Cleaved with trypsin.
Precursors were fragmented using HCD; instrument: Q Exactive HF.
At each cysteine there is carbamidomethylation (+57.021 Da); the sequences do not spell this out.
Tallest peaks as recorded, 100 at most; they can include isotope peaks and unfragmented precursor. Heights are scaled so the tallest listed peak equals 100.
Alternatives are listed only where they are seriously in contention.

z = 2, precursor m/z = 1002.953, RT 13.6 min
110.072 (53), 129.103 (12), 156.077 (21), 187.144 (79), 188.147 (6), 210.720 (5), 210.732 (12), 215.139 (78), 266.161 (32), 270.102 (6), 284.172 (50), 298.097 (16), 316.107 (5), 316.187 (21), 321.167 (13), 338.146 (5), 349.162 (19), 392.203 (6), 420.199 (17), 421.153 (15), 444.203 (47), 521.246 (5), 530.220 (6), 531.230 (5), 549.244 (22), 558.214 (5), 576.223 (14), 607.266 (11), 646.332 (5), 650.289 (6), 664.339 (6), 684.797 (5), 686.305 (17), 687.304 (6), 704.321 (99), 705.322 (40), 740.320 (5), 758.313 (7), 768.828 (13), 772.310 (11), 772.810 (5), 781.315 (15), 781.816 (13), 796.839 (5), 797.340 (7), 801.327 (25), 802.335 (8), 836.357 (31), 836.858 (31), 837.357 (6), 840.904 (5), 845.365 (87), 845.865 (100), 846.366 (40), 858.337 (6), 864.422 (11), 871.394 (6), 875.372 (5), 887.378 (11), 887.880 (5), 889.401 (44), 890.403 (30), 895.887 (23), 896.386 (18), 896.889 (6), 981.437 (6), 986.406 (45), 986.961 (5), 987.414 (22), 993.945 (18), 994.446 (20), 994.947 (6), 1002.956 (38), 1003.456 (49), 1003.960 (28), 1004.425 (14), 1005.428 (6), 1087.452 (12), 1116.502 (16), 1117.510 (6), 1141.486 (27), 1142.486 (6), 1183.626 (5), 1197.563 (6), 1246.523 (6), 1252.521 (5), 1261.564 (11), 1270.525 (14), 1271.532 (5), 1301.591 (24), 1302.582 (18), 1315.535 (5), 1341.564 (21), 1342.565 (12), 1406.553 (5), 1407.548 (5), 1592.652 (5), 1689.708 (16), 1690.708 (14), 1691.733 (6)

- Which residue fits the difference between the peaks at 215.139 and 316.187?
  Measured gap 101.048 versus residue mass 101.048: a match to threonine (T).

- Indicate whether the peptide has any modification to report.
  No, there is none to report.

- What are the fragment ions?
  - 284.172: y2
- 444.203: y3
- 607.266: y4
- 704.321: y5
- 889.401: y7
- 1141.486: y9
- 1270.525: y10
- 1341.564: y11
- 1592.652: y14
- 796.839: y14++
- 1689.708: y15
- 845.365: y15++
- 895.887: y16++
- 215.139: b2
- 316.187: b3
- 664.339: b7
- 864.422: b9
- 1116.502: b11
- 1301.591: b13
- 129.103: y1-H2O
- 266.161: y2-H2O
- 986.406: y8-H2O
- 1252.521: y10-H2O
- 836.357: y15-H2O++
- 887.378: y16-NH3++
- 646.332: b7-H2O
- 187.144: a2
- 993.945: precursor-H2O++
- 1002.956: precursor++
- 270.102: int CH-CO
- 298.097: int CH
- 338.146: int HAE
- 349.162: int PGGH
- 420.199: int PGGHA
- 421.153: int PYC
- 549.244: int PGGHAE
- 558.214: int PYCH
- 110.072: H immonium
- 188.147: a2 13C
- 705.322: y5 13C
- 797.340: y14++ 13C
- 836.858: y15-H2O++ 13C
- 837.357: y15-H2O++ 13C2
- 845.865: y15++ 13C
- 846.366: y15++ 13C2
- 887.880: y16-NH3++ 13C
- 890.403: y7 13C
- 896.386: y16++ 13C
- 896.889: y16++ 13C2
- 987.414: y8-H2O 13C
- 994.446: precursor-H2O++ 13C
- 994.947: precursor-H2O++ 13C2
- 1003.456: precursor++ 13C
- 1003.960: precursor++ 13C2
- 1117.510: b11 13C
- 1142.486: y9 13C
- 1271.532: y10 13C
- 1342.565: y11 13C
- 1690.708: y15 13C

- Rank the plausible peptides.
  TLTPGGHAEHDGQPYCHK (high, 99%)

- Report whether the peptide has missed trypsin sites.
  It has none.

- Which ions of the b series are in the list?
  b2, b3, b7, b9, b11 and b13.

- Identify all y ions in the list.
  y2, y3, y4, y5, y7, y9, y10, y11, y14, y15 and y16.